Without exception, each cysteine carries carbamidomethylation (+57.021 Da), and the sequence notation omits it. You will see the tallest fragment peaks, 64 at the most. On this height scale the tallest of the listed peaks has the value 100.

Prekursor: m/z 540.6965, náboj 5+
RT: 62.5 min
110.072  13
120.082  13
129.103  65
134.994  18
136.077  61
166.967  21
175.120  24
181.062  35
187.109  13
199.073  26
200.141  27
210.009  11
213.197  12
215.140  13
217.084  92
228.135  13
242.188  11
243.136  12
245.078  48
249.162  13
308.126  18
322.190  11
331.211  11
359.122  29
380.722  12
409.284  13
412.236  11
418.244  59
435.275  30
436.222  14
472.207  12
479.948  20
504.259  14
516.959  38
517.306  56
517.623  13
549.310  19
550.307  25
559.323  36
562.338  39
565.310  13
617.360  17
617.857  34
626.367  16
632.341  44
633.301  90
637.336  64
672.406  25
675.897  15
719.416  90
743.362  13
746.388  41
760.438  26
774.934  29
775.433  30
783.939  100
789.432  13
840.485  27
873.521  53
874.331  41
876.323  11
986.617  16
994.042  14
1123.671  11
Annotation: y1+ +R (175.120) | y3+ +GV (331.211) | y4+ +S (418.244) | y6+ +DV (632.341) | y7+ +K (760.438) | y7++ (380.722) | y8+ +L (873.521) | y10+ +HI (1123.671) | y10++ (562.338) | y11++ +Q (626.367) | y12++ +V (675.897) | y13++ +S (719.416) | y13+++ (479.948) | y14++ +E (783.939) | y15++ +I (840.485) | y18++ +SGY (994.042) | b2+ +DE (245.078) | b3+ +N (359.122) | b4+ +L (472.207) | y11-H2O++ (617.360) | y11-NH3++ (617.857) | y14-H2O++ (774.934) | y14-NH3++ (775.433) | a2+ (217.084) | int SV (187.109) | int NL-CO (200.141) | int IE-CO (215.140) | int NL (228.135) | int LK (242.188) | int IE (243.136) | int SGY (308.126) | int KSGY (436.222) | immonium H (110.072) | immonium Y (136.077)
Call: DENLLKSGYIESVQHILKDVSGVR
Confidence: near certain
Other possibilities: none in contention
Modifications: none; Theoretical neutral mass: 2698.4290 Da; Precursor mass error: +6.3 ppm; Protein: Mitochondrial genome maintenance exonuclease 1 (MGME1, Q9BQP7); Organism: Homo sapiens; Order not shown by the fragments: D1-E2, L5-K6, S7-Y9, H15-I16, D19-V20, G22-V23

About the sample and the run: Sample species: Homo sapiens. Digestion was done with trypsin. These are HCD spectra.